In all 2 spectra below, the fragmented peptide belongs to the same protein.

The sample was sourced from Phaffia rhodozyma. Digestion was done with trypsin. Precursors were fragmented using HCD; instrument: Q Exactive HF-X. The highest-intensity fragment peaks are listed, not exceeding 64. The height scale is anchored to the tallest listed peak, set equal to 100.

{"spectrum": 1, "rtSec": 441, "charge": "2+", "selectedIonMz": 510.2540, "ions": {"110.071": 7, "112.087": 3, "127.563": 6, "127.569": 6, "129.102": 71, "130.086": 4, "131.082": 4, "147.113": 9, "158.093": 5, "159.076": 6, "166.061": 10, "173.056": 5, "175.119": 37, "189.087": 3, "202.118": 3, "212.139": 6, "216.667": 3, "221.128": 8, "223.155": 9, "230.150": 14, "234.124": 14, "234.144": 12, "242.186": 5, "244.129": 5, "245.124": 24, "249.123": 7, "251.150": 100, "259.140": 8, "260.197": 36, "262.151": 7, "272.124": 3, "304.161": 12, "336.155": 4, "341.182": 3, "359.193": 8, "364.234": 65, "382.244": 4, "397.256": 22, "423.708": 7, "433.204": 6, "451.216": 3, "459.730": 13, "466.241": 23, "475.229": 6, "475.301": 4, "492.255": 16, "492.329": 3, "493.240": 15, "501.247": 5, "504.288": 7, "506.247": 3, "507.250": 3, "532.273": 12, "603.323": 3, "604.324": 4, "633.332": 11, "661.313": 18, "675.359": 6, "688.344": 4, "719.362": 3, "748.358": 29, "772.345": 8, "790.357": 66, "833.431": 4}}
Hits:
- TKEEVEER [secure, 99%]
Peak assignments: 175.119 (y1), 304.161 (y2), 433.204 (y3), 532.273 (y4), 661.313 (y5), 790.357 (y6), 459.730 (y7^2+), 230.150 (b2), 359.193 (b3), 158.093 (y1-17), 772.345 (y6-18), 451.216 (y7-17^2+), 212.139 (b2-18), 341.182 (b3-18), 501.247 (parent-18^2+), 112.087 (immonium R-17)

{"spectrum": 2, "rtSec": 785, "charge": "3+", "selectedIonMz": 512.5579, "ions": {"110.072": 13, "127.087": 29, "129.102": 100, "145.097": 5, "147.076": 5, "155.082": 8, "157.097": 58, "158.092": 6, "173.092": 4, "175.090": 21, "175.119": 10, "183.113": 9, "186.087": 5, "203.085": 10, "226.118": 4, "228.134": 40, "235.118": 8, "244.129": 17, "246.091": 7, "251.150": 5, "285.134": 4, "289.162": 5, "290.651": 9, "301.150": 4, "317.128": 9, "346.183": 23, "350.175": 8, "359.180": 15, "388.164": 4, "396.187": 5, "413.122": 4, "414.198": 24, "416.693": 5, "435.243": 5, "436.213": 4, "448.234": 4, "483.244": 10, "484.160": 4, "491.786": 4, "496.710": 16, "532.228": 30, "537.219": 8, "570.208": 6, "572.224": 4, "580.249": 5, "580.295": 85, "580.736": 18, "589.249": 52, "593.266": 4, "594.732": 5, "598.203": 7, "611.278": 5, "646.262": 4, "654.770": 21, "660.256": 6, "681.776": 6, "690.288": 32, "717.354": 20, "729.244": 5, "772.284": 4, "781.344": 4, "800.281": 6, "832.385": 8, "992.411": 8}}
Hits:
- GVAMNAC[+57.0215]DHPHGGGR [secure, 99%]
Peak assignments: 175.119 (y1), 289.162 (y3), 346.183 (y4), 483.244 (y5), 580.295 (y6), 290.651 (y6^2+), 717.354 (y7), 832.385 (y8), 416.693 (y8^2+), 992.411 (y9), 496.710 (y9^2+), 532.228 (y10^2+), 589.249 (y11^2+), 654.770 (y12^2+), 690.288 (y13^2+), 157.097 (b2), 228.134 (b3), 158.092 (y1-17), 580.249 (y11-18^2+), 580.736 (y11-17^2+), 646.262 (y12-17^2+), 681.776 (y13-17^2+), 129.102 (a2), 175.090 (int(AM-28)), 186.087 (int(NA)), 203.085 (int(AM)), 235.118 (int(HP)), 246.091 (int(MN)), 317.128 (int(AMN)), 388.164 (int(AMNA)), 413.122 (int(C[+57.0215]DH)), 484.160 (int(AC[+57.0215]DH)), 110.072 (immonium H)

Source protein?
Ribosomal protein l2 (A0A0F7SVE6).

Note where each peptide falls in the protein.
TKEEVEER (268-275), GVAMNACDHPHGGGR (498-512).

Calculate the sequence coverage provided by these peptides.
Coverage = 23/566 residues = 4%.